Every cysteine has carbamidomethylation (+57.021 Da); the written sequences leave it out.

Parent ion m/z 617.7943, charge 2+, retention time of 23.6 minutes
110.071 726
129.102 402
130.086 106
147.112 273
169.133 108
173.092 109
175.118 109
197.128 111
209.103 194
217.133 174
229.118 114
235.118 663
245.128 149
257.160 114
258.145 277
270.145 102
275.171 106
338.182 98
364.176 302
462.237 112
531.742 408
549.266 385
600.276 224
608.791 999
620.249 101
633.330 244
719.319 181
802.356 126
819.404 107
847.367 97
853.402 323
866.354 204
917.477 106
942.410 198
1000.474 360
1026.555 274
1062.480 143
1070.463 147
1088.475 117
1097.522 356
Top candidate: HPFFNSTEQK (prob. 99%)
Modified residues: none | Theoretical neutral mass: 1233.5778 Da | Explained intensity: 65% | Bonds covered: 5 of 9 | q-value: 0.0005 | Residues whose order the peaks leave open: F4-E8
Assigned peaks:
110.071	imm(H)
129.102	y1-18
130.086	y1-17
147.112	y1
217.133	int. PF-28
235.118	b2
245.128	int. PF
257.160	y2-18
258.145	y2-17
275.171	y2
364.176	b3-18
549.266	y9^2
608.791	precursor-18^2
853.402	y7
942.410	b8-18
1000.474	y8
1070.463	b9-18
1088.475	b9
1097.522	y9
Probable co-eluting peptide: ATPVM[Oxidation]VDDNEK, charge 2, m/z 617.78; its peaks: b2 173.092, b3 270.145, y5 620.249, y6 719.319, y7 866.354, y9 1062.480

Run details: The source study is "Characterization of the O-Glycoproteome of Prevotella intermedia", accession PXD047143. Sampled organism(s): Prevotella intermedia ATCC 25611 = DSM 20706. Protease used: trypsin. Mass spectrometer: Orbitrap Fusion Lumos.